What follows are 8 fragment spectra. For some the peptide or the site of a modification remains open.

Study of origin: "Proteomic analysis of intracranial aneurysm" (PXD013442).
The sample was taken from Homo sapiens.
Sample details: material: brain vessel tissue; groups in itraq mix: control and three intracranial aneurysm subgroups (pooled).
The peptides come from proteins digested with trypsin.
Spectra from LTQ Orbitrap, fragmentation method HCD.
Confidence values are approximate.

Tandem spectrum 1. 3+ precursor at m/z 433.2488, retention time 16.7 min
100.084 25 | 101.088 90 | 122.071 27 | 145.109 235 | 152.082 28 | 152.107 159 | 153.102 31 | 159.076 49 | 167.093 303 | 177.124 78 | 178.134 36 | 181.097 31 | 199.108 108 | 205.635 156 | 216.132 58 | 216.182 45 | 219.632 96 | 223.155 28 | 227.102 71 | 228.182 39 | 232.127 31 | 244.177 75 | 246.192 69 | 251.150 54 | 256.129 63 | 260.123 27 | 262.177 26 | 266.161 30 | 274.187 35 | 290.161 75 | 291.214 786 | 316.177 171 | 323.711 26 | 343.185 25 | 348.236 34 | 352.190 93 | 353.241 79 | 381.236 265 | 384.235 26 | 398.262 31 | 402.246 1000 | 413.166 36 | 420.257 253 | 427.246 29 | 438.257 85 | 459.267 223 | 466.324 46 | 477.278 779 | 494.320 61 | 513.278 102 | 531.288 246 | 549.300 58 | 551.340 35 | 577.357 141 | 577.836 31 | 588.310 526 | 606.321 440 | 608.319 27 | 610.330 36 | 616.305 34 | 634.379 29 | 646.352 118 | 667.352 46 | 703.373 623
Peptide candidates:
- (itraq4)-VHLTPEE(cam)K(itraq4) (confidence 0.50)
- (itraq4)-VHLTPE(cam)EK(itraq4) (confidence 0.10)
- (itraq4)-VH(cam)LTPEEK(itraq4) (confidence 0.10)
These differ only in where the modification sits.
Fragment ions under the best match: 145.109 (cleaved tag) | 181.097 (internal-TP-H2O) | 199.108 (internal-TP) | 216.182 (a1) | 223.155 (internal-HL-CO) | 227.102 (internal-PE) | 244.177 (b1) | 251.150 (internal-HL) | 274.187 (y1-NH3) | 291.214 (y1) | 343.185 (y4-H2O 2+) | 352.190 (y4 2+) | 353.241 (a2) | 381.236 (b2) | 413.166 (internal-PEE(cam)) | 427.246 (precursor-H2O 3+) | 459.267 (y2-H2O) | 466.324 (a3) | 477.278 (y2) | 494.320 (b3) | 577.357 (b4-H2O) | 588.310 (y3-H2O) | 606.321 (y3) | 703.373 (y4)

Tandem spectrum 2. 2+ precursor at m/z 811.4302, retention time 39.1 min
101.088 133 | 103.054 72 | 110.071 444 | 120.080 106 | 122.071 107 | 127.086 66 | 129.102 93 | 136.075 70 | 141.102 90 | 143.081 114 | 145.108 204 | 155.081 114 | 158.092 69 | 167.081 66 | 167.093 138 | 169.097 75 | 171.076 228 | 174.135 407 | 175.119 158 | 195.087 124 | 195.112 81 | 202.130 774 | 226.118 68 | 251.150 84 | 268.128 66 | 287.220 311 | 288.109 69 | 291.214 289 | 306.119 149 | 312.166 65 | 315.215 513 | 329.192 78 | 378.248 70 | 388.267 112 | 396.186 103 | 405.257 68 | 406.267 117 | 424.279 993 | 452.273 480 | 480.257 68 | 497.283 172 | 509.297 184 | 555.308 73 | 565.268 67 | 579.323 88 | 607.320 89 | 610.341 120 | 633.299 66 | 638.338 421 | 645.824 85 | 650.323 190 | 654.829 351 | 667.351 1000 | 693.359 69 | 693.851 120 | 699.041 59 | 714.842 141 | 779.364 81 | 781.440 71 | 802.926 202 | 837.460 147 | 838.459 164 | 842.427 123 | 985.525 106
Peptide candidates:
- (itraq4)-GLHGEFGLP(ox)GPAGPR (confidence 0.75)
Fragment ions: 110.071 (Imm-H) | 120.080 (Imm-F) | 127.086 (internal-GP-CO) | 141.102 (internal-PA-CO) | 143.081 (internal-P(ox)G-CO) | 145.108 (cleaved tag) | 155.081 (internal-GP) | 158.092 (y1-NH3) | 167.093 (internal-HG-CO) | 169.097 (internal-PA) | 171.076 (internal-P(ox)G) | 174.135 (a1) | 175.119 (y1) | 195.087 (internal-HG) | 202.130 (b1) | 226.118 (internal-GPA) | 251.150 (internal-LH) | 268.128 (internal-P(ox)GP) | 287.220 (a2) | 312.166 (y3-NH3) | 315.215 (b2) | 329.192 (y3) | 396.186 (internal-P(ox)GPAG) | 424.279 (a3) | 452.273 (b3) | 480.257 (y5-NH3) | 497.283 (y5) | 509.297 (b4) | 610.341 (a5) | 638.338 (b5) | 650.323 (y7-NH3) | 667.351 (y7) | 837.460 (y9) | 842.427 (b7)

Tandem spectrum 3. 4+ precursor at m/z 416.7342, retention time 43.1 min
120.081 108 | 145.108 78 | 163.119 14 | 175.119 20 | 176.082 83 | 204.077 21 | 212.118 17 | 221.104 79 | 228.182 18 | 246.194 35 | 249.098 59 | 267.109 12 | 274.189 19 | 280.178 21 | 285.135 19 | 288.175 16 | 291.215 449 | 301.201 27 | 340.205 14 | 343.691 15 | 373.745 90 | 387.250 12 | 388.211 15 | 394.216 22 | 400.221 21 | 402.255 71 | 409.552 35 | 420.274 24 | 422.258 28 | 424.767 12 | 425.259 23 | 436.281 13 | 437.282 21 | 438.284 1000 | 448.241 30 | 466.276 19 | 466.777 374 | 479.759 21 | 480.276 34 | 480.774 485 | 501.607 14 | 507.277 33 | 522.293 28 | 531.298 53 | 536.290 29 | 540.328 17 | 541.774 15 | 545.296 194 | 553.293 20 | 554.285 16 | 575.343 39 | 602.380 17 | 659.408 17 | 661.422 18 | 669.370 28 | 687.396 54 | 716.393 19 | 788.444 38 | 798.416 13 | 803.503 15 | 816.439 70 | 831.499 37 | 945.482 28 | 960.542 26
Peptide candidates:
- (itraq4)-FK(itraq4)DLGE(-h2o)EHFK(itraq4) (confidence 0.60)
- (itraq4)-FK(itraq4)DLGEE(-h2o)HFK(itraq4) (confidence 0.25)
These differ only in where the modification sits.
Fragment ions under the best match: 120.081 (Imm-F) | 145.108 (cleaved tag) | 249.098 (internal-EH-H2O) | 267.109 (internal-EH) | 274.189 (y1-NH3) | 285.135 (internal-HF) | 288.175 (y3 2+) | 291.215 (y1) | 340.205 (b3 2+) | 343.691 (y4-H2O 2+) | 409.552 (b8 3+) | 420.274 (y2-H2O) | 425.259 (b5 2+) | 438.284 (y2) | 480.774 (b6 2+) | 536.290 (b7-H2O 2+) | 541.774 (y8-H2O 2+) | 545.296 (b7 2+) | 575.343 (y3) | 831.499 (b5-H2O) | 960.542 (b6)

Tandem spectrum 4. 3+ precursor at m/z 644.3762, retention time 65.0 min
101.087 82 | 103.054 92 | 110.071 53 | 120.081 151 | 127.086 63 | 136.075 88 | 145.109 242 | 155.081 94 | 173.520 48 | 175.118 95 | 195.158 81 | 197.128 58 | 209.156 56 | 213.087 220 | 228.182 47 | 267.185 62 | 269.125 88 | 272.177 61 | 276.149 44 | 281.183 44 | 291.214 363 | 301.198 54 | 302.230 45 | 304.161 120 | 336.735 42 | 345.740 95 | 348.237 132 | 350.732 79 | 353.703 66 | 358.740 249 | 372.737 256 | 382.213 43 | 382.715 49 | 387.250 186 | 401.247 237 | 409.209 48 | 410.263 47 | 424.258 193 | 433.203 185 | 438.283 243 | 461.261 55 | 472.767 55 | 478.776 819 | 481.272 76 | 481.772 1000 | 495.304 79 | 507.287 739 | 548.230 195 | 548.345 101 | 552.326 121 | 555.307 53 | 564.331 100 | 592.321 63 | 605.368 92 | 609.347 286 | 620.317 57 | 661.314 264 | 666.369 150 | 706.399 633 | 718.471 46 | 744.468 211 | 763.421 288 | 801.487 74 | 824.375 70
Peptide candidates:
- (itraq4)-MK(itraq4)PVPD(cam)LVPGNFK(itraq4) (confidence 0.65)
Fragment ions: 120.081 (Imm-F) | 145.109 (cleaved tag) | 269.125 (internal-PGN) | 276.149 (b1) | 291.214 (y1) | 353.703 (y5 2+) | 372.737 (b4 2+) | 438.283 (y2) | 507.287 (b6 2+) | 548.345 (b2) | 552.326 (y3) | 592.321 (y4-NH3) | 609.347 (y4) | 706.399 (y5) | 744.468 (b4)

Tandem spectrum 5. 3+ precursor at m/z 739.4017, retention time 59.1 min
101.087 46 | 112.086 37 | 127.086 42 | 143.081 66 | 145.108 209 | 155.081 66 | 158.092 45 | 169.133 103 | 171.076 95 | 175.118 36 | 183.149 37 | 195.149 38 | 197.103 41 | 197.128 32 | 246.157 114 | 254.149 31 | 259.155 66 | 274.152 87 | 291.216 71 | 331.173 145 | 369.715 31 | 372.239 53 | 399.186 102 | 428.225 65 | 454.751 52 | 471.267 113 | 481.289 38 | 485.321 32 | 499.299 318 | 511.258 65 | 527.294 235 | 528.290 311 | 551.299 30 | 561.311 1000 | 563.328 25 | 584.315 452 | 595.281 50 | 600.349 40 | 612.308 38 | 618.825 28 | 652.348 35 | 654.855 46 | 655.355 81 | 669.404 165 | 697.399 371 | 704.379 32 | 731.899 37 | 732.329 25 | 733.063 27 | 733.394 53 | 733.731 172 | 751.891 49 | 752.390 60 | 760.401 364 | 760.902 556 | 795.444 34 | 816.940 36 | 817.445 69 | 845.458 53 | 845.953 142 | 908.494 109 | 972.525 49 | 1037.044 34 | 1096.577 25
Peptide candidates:
- (itraq4)-EGPVGLP(ox)GIDGRP(ox)GPIGPAGAR (confidence 0.70)
Fragment ions: 112.086 (Imm-R-NH3) | 127.086 (internal-GP-CO) | 143.081 (internal-P(ox)G-CO) | 145.108 (cleaved tag) | 155.081 (internal-GP) | 158.092 (y1-NH3) | 169.133 (internal-PV-CO) | 171.076 (internal-P(ox)G) | 175.118 (y1) | 197.128 (internal-PV) | 246.157 (y2) | 254.149 (internal-GPV) | 274.152 (b1) | 331.173 (b2) | 369.715 (y8 2+) | 399.186 (internal-P(ox)GID) | 428.225 (b3) | 454.751 (y10 2+) | 471.267 (y5) | 499.299 (a4) | 511.258 (y6-NH3) | 527.294 (b4) | 528.290 (y6) | 561.311 (y12 2+) | 584.315 (b5) | 612.308 (internal-P(ox)GIDGR) | 618.825 (y13 2+) | 654.855 (b12 2+) | 669.404 (a6) | 697.399 (b6) | 733.394 (precursor-H2O 3+) | 733.731 (precursor-NH3 3+) | 751.891 (y16-NH3 2+) | 752.390 (y16-NH3 2+ isotope) | 760.401 (y16 2+) | 760.902 (y16 2+ isotope) | 795.444 (y9) | 816.940 (y17 2+) | 817.445 (y17 2+ isotope) | 845.458 (y18 2+) | 908.494 (y10)

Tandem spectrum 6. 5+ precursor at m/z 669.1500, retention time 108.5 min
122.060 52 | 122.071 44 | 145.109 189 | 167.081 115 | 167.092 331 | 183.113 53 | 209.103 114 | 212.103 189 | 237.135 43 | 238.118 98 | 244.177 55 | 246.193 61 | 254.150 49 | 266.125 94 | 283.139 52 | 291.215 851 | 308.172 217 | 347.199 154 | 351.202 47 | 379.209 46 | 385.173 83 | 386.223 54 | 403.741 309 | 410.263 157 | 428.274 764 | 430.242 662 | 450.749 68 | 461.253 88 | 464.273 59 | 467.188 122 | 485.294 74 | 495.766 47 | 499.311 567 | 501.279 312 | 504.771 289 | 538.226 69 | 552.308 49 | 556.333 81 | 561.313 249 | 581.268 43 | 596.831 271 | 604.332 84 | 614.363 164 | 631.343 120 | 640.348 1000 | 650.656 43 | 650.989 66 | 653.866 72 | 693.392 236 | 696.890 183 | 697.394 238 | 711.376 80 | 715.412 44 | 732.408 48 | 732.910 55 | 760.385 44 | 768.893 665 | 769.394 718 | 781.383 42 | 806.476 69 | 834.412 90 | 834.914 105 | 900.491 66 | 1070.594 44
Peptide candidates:
- (itraq4)-VADALTNAVAHVDDMPNALSALSDLH(cam)AHK(itraq4) (confidence 0.75)
Fragment ions: 145.109 (cleaved tag) | 209.103 (internal-AH) | 212.103 (internal-PN) | 237.135 (internal-HV) | 244.177 (b1) | 266.125 (internal-H(cam)A) | 283.139 (internal-PNA) | 291.215 (y1) | 308.172 (internal-LH(cam)) | 347.199 (y4 2+) | 379.209 (internal-LH(cam)A) | 403.741 (y5 2+) | 410.263 (y2-H2O) | 428.274 (y2) | 430.242 (b3) | 461.253 (y6 2+) | 467.188 (internal-HVDD) | 495.766 (y7-H2O 2+) | 499.311 (y3) | 501.279 (b4) | 504.771 (y7 2+) | 552.308 (y8-H2O 2+) | 561.313 (y8 2+) | 596.831 (y9 2+) | 604.332 (b11 2+) | 614.363 (b5) | 631.343 (y10-H2O 2+) | 640.348 (y10 2+) | 653.866 (b12 2+) | 693.392 (y4) | 696.890 (y11 2+) | 697.394 (b6-H2O) | 711.376 (b13 2+) | 715.412 (b6) | 732.408 (y12 2+) | 732.910 (y12 2+ isotope) | 760.385 (b14-NH3 2+) | 768.893 (b14 2+) | 769.394 (b14 2+ isotope) | 806.476 (y5) | 834.412 (b15 2+) | 834.914 (b15 2+ isotope) | 900.491 (b8) | 1070.594 (b10)

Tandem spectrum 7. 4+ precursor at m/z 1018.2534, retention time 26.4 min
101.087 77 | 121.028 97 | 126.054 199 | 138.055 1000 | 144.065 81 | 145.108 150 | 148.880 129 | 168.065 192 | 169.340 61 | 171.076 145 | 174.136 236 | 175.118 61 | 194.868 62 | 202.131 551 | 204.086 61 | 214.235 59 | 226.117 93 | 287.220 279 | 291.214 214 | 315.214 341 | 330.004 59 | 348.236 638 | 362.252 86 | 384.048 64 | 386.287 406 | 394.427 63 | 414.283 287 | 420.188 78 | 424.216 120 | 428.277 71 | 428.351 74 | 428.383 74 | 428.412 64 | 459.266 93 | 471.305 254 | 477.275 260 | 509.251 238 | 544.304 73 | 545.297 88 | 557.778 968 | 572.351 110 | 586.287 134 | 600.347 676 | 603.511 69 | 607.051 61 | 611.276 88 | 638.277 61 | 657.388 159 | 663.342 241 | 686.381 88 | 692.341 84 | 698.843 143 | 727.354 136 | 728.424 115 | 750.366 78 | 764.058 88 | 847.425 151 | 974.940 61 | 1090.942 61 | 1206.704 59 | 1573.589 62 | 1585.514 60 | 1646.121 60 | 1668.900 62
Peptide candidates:
- (itraq4)-GLVGEP(ox)GP(ox)AGSK(itraq4)GESGNK(itraq4)GEP(ox)GSAGP(ox)QGPP(ox)GPSGEEGK(itraq4) (confidence 0.25)
Fragment ions: 145.108 (cleaved tag) | 171.076 (internal-P(ox)G) | 174.136 (a1) | 202.131 (b1) | 287.220 (a2) | 291.214 (y1) | 315.214 (b2) | 348.236 (y2) | 386.287 (a3) | 414.283 (b3) | 424.216 (y7 2+) | 459.266 (y3-H2O) | 471.305 (b4) | 477.275 (y3) | 509.251 (y9 2+) | 557.778 (y10 2+) | 572.351 (a5) | 586.287 (y11 2+) | 600.347 (b5) | 663.342 (y5) | 750.366 (y6) | 847.425 (y7)

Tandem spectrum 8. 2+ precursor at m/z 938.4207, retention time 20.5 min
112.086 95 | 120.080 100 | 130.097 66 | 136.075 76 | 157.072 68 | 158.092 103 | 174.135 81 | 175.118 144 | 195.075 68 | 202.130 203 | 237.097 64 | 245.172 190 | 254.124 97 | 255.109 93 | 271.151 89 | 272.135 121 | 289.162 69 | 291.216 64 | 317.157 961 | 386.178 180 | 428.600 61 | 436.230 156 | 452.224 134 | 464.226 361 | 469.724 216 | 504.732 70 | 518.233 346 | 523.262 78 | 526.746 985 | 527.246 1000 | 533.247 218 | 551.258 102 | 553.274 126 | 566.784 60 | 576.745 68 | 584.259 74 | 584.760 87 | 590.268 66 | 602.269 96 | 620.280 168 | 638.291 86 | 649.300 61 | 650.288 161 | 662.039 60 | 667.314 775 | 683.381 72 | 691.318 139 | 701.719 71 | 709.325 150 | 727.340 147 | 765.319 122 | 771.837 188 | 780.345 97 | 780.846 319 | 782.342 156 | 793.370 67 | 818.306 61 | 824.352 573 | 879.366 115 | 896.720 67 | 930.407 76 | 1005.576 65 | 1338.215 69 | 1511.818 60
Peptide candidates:
- (itraq4)-GDFSSAN(deam)NRDNTYNR (confidence 0.99)
Theoretical neutral mass: 1874.8265 Da; Error: +0.2 ppm
Fragment ions: 112.086 (Imm-R-NH3) | 120.080 (Imm-F) | 136.075 (Imm-Y) | 158.092 (y1-NH3) | 174.135 (a1) | 175.118 (y1) | 202.130 (b1) | 271.151 (y2-H2O) | 272.135 (y2-NH3) | 289.162 (y2) | 317.157 (b2) | 386.178 (internal-N(deam)NR) | 436.230 (a3) | 452.224 (y3) | 464.226 (b3) | 469.724 (y7 2+) | 518.233 (y8-NH3 2+) | 523.262 (a4) | 526.746 (y8 2+) | 527.246 (y8 2+ isotope) | 533.247 (b4-H2O) | 551.258 (b4) | 553.274 (y4) | 584.259 (y9 2+) | 584.760 (y9 2+ isotope) | 620.280 (b5-H2O) | 638.291 (b5) | 649.300 (y5-H2O) | 650.288 (y5-NH3) | 667.314 (y5) | 691.318 (b6-H2O) | 709.325 (b6) | 765.319 (y6-NH3) | 771.837 (y13-NH3 2+) | 780.345 (y13 2+) | 782.342 (y6) | 824.352 (b7)